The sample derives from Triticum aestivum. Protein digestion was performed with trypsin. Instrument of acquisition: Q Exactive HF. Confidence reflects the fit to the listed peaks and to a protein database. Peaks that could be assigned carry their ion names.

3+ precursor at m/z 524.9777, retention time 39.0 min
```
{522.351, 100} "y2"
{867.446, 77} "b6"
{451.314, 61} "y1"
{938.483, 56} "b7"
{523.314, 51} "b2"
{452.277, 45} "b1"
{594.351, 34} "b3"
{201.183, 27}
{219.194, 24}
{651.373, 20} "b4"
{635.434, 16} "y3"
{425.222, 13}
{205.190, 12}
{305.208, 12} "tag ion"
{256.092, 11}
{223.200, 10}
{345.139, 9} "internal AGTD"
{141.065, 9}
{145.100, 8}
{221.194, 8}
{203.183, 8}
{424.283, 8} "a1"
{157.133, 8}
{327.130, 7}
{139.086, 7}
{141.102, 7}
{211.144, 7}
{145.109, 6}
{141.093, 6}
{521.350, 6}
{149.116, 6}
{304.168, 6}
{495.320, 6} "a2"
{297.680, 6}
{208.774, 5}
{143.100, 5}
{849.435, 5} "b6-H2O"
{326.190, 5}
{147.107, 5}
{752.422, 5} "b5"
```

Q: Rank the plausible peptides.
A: (itraq8)-FAAGTDAIAK(itraq8)
Assignment confidence: 0.99
Competing matches: n/a